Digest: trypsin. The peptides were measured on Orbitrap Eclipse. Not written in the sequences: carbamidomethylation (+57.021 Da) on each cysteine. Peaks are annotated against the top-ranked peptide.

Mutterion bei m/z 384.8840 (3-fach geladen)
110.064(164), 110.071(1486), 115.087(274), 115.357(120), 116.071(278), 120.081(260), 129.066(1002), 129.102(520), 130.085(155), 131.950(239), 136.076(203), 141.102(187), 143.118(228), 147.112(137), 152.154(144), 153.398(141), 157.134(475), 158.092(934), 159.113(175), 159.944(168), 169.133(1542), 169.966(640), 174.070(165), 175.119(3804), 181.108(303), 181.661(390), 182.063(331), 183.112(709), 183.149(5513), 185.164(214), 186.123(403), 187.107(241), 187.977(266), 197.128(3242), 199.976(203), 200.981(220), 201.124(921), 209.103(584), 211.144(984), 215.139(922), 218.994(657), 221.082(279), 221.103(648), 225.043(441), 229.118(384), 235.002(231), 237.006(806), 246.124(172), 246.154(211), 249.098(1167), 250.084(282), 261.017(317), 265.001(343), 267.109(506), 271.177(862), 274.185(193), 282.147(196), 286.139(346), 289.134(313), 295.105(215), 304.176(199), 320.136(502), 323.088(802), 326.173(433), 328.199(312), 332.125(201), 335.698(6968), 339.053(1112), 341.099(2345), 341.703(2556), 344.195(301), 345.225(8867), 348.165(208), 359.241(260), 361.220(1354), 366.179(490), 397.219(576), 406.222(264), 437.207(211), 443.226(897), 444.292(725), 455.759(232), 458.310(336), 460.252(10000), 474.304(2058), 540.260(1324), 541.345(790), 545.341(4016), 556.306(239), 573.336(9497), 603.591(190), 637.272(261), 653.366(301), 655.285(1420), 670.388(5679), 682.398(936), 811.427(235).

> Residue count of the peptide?
Length: 10 residues.

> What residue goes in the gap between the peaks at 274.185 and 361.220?
gap=87.035; residue=serine (S); residue mass=87.032

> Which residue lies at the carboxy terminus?
Arginine, written R.

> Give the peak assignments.
175.119 y(1); 274.185 y(2); 361.220 y(3); 474.304 y(4); 545.341 y(5); 682.398 y(6); 341.703 y(6)++; 406.222 y(7)++; 455.759 y(8)++; 304.176 y(8)+++; 158.092 y(1)-NH3; 344.195 y(3)-NH3; 397.219 y(7)-H2O++; 215.139 a(2); 110.071 immonium H

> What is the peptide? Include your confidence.
  EIVEHAISVR (99%)